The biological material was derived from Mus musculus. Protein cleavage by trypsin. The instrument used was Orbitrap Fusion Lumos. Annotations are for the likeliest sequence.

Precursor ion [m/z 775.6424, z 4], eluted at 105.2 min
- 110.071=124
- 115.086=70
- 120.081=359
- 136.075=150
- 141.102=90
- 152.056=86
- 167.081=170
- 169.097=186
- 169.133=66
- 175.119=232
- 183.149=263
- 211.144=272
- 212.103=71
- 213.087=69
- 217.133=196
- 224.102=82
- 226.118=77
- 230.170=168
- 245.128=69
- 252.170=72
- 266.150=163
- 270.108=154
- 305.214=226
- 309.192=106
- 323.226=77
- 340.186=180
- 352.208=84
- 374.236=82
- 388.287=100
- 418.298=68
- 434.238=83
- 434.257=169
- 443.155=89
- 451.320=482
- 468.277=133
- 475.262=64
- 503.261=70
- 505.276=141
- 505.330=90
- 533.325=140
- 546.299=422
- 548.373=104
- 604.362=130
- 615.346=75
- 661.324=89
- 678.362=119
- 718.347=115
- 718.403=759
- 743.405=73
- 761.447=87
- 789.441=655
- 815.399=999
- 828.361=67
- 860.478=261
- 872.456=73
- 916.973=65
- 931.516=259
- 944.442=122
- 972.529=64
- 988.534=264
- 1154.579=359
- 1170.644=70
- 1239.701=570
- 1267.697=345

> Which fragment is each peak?
m/z 815.399: y9
m/z 718.403: b5
m/z 789.441: b6
m/z 546.299: y6
m/z 120.081: imm(F)
m/z 1154.579: y12
m/z 1267.697: b12-H3PO4
m/z 211.144: int PL
m/z 988.534: b9
m/z 183.149: int PL-CO
m/z 860.478: b7
m/z 931.516: b8
m/z 175.119: y1
m/z 305.214: whole tag
m/z 217.133: int PF-CO
m/z 169.097: int PA
m/z 340.186: int PLE
m/z 434.257: b1
m/z 266.150: int PPA
m/z 270.108: int PGD
m/z 533.325: b2
m/z 604.362: b3
m/z 944.442: y10
m/z 718.347: y8
m/z 141.102: int PA-CO
m/z 505.330: a2
m/z 661.324: y7
m/z 761.447: a6
m/z 434.238: int PPAPA
m/z 1170.644: b11-H3PO4
m/z 245.128: int PF
m/z 475.262: y5

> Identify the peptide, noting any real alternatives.
(+304.21)-EVAGGAAAGLS(+79.97)PPAPAPFPLEPGDAAAASR
Match confidence: almost certain, 99%

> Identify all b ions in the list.
b1, b2, b3, b5, b6, b7, b8 and b9.

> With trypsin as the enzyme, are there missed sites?
None present.

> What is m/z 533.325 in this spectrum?
The peak at m/z 533.325 comes from b2, that is, the first 2 residues (EV), charge 1+.

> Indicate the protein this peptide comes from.
Homeobox protein SIX4 (Six4, Q61321), residues 34 to 63.